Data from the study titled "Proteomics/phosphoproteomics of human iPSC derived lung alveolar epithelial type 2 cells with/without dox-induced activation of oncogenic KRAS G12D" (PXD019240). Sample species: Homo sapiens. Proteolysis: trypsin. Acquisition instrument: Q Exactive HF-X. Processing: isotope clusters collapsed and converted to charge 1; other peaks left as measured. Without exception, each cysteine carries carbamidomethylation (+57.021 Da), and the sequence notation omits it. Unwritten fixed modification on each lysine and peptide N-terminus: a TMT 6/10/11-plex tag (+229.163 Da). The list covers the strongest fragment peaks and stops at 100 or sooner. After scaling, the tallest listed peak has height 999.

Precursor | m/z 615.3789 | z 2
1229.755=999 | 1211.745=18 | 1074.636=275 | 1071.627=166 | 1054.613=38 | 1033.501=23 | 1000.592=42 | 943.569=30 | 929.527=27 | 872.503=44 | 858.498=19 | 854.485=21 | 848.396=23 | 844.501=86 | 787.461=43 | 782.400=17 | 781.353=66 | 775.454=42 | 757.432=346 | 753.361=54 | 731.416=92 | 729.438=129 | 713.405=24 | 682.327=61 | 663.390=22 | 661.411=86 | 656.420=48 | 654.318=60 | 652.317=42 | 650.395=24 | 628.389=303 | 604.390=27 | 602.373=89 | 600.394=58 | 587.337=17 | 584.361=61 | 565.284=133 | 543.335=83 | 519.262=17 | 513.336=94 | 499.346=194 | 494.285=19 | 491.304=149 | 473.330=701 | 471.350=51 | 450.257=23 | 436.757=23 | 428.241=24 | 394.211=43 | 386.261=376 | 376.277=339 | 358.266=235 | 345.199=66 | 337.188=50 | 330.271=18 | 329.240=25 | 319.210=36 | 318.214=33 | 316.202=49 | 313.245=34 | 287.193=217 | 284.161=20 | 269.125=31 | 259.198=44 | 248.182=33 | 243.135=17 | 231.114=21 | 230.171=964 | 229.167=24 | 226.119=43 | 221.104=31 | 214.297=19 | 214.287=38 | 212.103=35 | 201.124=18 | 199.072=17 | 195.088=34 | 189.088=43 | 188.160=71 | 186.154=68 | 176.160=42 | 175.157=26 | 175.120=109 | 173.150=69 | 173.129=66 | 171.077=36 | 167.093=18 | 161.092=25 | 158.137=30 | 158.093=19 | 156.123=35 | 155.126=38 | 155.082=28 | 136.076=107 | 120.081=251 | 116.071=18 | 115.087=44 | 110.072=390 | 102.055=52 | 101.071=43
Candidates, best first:
1. GVIEEPK	very strong
Modified residues: only the fixed ones
Calculated monoisotopic mass: 1228.7433 Da
Precursor error: -0.0 ppm
Share of listed intensity explained: 57%
Bonds covered: 6 of 6
What each peak is: 102.055: imm. E, 230.171: intact tag, 259.198: a1, 287.193: b1, 358.266: a2, 376.277: y1, 386.261: b2, 471.350: a3, 473.330: y2, 499.346: b3, 584.361: y3-18, 600.394: a4, 602.373: y3, 628.389: b4, 713.405: y4-18, 729.438: a5, 731.416: y4, 757.432: b5, 844.501: y5, 854.485: b6, 943.569: y6, 1229.755: p